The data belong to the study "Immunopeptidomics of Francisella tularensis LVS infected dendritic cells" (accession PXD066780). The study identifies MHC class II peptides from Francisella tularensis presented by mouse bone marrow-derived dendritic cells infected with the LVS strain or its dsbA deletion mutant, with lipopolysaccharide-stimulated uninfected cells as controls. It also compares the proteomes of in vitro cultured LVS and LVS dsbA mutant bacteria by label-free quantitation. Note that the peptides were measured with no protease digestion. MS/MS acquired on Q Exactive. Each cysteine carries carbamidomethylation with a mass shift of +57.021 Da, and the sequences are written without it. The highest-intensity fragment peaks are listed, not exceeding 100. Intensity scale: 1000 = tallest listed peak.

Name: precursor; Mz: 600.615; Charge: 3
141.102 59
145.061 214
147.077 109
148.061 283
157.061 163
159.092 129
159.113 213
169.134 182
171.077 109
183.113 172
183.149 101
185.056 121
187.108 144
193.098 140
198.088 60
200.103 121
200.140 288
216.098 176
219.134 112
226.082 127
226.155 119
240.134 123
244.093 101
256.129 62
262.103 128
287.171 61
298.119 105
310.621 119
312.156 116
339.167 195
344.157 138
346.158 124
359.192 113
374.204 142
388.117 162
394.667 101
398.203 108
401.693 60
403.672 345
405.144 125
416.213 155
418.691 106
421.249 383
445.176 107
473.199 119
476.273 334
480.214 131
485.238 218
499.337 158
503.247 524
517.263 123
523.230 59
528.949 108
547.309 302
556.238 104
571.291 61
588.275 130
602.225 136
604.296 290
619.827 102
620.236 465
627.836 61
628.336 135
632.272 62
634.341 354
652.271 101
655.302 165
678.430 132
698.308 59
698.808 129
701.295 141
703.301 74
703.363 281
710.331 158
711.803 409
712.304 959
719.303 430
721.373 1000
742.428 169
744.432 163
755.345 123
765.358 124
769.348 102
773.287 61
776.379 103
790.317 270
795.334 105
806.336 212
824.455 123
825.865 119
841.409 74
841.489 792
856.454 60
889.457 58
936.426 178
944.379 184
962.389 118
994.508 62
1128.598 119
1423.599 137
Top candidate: SGAQEM[+15.9949]VSSSVSSAKETV 99%
Calculated monoisotopic mass: 1798.8255 Da; Bonds covered: 12 of 17; From protein: Perilipin-3 (Plin3, Q9DBG5); Residues: 130-147; Organism: Mus musculus; Measured neutral mass: 1798.823 Da; Residues whose order the peaks leave open: S1-G2, S9-V11, K15-E16, T17-V18
Assigned peaks: 145.061 = b2 | 198.088 = b3-H2O | 216.098 = b3 | 219.134 = y2 | 244.093 = internal SSS-H2O | 262.103 = internal SSS | 287.171 = internal SAK | 344.157 = b4 | 359.192 = internal KET | 374.204 = internal SSAK | 405.144 = internal QEM[+15.9949] | 416.213 = internal SAKE | 473.199 = b5 | 476.273 = y4 | 547.309 = y5 | 556.238 = b6-CH4SO | 602.225 = b6-H2O | 620.236 = b6 | 634.341 = y6 | 655.302 = b7-CH4SO | 701.295 = b7-H2O | 703.363 = y7-H2O | 719.303 = b7 | 721.373 = y7 | 806.336 = b8 | 889.457 = y9-H2O | 962.389 = b10-H2O | 994.508 = y10